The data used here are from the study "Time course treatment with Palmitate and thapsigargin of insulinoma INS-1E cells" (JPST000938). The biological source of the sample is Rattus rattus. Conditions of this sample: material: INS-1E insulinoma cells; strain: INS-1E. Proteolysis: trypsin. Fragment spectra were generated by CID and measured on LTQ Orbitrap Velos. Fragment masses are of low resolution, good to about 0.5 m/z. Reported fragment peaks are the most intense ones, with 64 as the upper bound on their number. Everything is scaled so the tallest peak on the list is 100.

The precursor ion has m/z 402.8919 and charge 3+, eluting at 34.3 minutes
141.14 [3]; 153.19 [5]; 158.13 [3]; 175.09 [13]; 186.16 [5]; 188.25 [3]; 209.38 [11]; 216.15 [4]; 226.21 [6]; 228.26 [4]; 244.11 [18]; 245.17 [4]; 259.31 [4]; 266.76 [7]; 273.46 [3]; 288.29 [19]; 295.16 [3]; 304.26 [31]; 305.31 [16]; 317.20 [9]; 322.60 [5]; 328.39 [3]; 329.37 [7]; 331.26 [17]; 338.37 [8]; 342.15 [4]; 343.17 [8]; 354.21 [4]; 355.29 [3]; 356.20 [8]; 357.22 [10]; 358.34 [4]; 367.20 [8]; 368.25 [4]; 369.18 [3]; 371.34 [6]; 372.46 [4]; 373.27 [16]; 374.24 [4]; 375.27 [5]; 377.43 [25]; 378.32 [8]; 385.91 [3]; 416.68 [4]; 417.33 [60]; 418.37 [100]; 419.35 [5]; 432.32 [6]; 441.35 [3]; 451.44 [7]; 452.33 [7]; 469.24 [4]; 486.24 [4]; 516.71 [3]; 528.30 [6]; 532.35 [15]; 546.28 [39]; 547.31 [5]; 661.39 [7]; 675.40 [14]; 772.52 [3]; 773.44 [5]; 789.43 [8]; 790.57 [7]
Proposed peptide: (itraq8)-LNEELER, probability 60%; else (itraq8)-INEEIER, probability 40%
The sequence fits with Ile and with Leu.
Precursor neutral mass: 1205.654 Da
Peak annotations under the best match: 158.13: y_1-NH3, 175.09: y_1, 209.38: y_3²⁺, 304.26: y_2, 331.26: b_3²⁺, 338.37: y_5²⁺, 417.33: y_3, 418.37: b_1, 419.35: b_1+i, 452.33: b_5²⁺, 532.35: b_2, 546.28: y_4, 547.31: y_4+i, 661.39: b_3, 675.40: y_5, 789.43: y_6